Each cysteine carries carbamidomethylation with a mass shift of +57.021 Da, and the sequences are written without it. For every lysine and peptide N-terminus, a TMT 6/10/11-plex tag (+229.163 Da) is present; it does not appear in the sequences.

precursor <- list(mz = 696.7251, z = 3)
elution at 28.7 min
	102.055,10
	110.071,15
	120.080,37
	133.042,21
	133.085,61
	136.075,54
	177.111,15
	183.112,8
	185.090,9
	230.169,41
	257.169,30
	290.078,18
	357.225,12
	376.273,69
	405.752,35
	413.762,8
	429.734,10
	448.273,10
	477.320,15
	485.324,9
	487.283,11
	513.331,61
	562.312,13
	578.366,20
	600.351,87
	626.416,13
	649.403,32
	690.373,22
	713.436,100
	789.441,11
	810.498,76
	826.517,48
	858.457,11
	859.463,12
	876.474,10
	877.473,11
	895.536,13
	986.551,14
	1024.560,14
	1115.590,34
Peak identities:
376.273,y1
513.331,y2
257.169,y2(2+)
626.416,y3
357.225,y4(2+)
810.498,y5
405.752,y5(2+)
487.283,y6(2+)
485.324,b3
600.351,b4
713.436,b5
826.517,b6
986.551,b7
1115.590,b8
185.090,internal PS
290.078,internal CE
102.055,immonium E
110.071,immonium H
133.042,immonium C(cam)
136.075,immonium Y
230.169,intact tag
Top hit: ALADIICEYPSIHK
Assignment confidence: 0.99
Bonds covered: 11 of 13; Protein match: DNA polymerase epsilon subunit 2 (POLE2, Q5ZKQ6); Species: Gallus gallus; Neutral mass: 2087.153 Da; Order not shown by the fragments: A1-A3
Likely also present: GFQQVSFVNSIATTK/3 at m/z 695.73, with y2 477.320, b3 562.312, y3 578.366, y4 649.403, b4 690.373, b5 789.441, b6 876.474

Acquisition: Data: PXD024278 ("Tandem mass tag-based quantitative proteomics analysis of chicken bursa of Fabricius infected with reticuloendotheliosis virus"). Organism of origin: Gallus gallus. The sample: strain: specific-pathogen-free chicken; material: bursa of Fabricius; fraction: 5. Protease: trypsin. Fragment spectra were generated by HCD and measured on Q Exactive Plus.